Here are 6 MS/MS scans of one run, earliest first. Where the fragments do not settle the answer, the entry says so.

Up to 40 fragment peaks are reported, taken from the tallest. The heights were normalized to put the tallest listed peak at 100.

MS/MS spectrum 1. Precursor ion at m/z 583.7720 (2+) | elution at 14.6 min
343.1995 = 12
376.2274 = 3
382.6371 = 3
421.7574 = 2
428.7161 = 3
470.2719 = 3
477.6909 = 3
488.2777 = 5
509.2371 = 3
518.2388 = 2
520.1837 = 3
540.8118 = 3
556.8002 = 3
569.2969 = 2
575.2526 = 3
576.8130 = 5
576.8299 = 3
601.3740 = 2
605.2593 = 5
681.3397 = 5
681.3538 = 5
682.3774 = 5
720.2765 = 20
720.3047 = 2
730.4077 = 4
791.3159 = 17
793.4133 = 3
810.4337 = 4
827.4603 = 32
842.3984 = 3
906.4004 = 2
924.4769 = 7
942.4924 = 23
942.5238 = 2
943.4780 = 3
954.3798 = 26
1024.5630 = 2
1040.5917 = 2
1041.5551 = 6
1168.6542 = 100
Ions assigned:
mz,ion
954.3798,y8
720.2765,y6
791.3159,y7
605.2593,y5
575.2526,parent-NH3++
376.2274,b3
477.6909,y8++
Candidate: VIYADGEDER
Reliability: 90%
Also possible: -

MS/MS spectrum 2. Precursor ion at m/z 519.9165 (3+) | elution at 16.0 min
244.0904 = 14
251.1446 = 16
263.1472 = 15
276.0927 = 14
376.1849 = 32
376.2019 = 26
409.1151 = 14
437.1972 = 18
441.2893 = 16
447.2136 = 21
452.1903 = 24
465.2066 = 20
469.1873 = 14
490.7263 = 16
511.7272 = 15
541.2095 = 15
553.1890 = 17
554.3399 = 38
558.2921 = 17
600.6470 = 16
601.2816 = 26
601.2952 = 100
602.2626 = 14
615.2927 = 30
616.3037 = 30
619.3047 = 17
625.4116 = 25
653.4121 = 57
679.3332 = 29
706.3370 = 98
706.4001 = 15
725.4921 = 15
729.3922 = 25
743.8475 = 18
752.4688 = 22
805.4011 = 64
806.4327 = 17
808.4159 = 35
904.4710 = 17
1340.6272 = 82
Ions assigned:
mz,ion
601.2952,y5
1340.6272,y12-NH3
615.2927,y11++
679.3332,y12++
729.3922,y6
743.8475,y13++
Candidate: AEQDAAGWKPAEER
Reliability: 90%
Also possible: -
Probably co-isolated: RVLQGVVVSDKNDK (3+, m/z 519.63): y3 376.1849, b5 554.3399, y5 619.3047, b6 653.4121, y6 706.3370, y7 805.4011, y8 904.4710

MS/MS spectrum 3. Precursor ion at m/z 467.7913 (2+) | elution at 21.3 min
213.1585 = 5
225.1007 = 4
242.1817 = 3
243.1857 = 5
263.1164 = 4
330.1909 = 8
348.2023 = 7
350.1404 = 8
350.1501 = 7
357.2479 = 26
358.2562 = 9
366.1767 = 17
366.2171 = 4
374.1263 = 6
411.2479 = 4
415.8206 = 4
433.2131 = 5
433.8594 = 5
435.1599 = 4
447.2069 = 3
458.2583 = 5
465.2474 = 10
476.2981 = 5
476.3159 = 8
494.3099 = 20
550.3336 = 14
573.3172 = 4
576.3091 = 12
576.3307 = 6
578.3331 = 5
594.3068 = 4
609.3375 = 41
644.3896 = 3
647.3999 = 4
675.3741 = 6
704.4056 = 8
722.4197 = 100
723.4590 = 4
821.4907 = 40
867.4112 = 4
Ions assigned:
mz,ion
722.4197,y6
609.3375,y5
821.4907,y7
357.2479,y3
494.3099,y4
366.1767,int(LDH)
550.3336,a5
465.2474,int(VLDH)
704.4056,y6-H2O
348.2023,int(HPL)
675.3741,b6
213.1585,b2
578.3331,b5
476.2981,y4-H2O
411.2479,y7++
Candidate: IVLDHPLK
Reliability: 99%
Also possible: -

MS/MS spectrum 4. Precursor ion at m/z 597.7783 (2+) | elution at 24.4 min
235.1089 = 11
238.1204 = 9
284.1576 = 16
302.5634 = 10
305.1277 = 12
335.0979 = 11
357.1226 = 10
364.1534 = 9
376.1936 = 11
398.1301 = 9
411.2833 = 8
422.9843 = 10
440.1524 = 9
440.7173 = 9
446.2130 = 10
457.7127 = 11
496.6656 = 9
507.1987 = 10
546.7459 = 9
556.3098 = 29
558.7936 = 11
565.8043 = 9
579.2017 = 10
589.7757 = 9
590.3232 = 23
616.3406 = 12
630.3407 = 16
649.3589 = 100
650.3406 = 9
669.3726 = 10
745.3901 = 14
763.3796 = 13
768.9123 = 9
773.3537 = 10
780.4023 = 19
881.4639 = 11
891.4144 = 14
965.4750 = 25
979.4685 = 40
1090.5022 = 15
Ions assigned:
mz,ion
649.3589,y5
965.4750,y8
780.4023,y6
891.4144,y7-NH3
763.3796,y6-NH3
446.2130,y7-NH3++
398.1301,b4-NH3
Candidate: NDGQMPEYLK
Reliability: 90%
Also possible: -

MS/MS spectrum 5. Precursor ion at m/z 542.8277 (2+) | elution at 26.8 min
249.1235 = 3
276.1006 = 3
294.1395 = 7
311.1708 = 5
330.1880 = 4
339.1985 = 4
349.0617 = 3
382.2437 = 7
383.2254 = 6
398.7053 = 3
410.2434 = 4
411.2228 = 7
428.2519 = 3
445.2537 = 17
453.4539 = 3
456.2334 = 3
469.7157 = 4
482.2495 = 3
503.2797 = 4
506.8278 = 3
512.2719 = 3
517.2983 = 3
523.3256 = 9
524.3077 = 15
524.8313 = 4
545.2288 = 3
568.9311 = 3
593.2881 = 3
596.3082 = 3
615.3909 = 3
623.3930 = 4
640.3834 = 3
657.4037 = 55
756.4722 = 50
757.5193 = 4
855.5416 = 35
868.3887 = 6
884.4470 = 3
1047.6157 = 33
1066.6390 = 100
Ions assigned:
mz,ion
657.4037,y6
756.4722,y7
855.5416,y8
445.2537,y4
524.3077,b5-NH3
523.3256,b5-H2O
411.2228,b4-NH3
311.1708,b3-H2O
410.2434,b4-H2O
428.2519,b4
640.3834,y6-NH3
Candidate: QTVVLVNGVR
Reliability: 90%
Also possible: -

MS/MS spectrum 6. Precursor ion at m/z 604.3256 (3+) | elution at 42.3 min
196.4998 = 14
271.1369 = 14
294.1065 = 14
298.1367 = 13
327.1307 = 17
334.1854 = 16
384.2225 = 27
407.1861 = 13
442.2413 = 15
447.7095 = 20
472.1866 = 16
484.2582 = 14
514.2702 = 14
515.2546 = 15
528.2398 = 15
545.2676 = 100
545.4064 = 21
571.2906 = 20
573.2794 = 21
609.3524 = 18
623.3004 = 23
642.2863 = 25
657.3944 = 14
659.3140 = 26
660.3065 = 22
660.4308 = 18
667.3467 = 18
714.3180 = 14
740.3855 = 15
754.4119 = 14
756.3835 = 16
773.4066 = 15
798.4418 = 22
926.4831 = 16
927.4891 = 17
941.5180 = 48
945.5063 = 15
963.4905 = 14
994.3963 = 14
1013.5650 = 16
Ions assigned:
mz,ion
545.2676,y5
384.2225,int(QAAI)
659.3140,y6
642.2863,y6-NH3
798.4418,b8
667.3467,b7-H2O
327.1307,int(NPD)
927.4891,b10 13C
926.4831,b10
528.2398,y5-NH3
754.4119,y15-H2O++
Candidate: SVVEQAAIAGLLNPDASR
Reliability: 60%
Also possible: -

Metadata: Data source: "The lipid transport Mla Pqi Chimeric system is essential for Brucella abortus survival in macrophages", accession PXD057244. The biological material was derived from Brucella abortus. The sample: material: cell lysate; extract: Strep-tag affinity pull-down of MpcA (MagStrep XT beads). Peptides were generated by digestion with trypsin. Spectra from timsTOF Pro.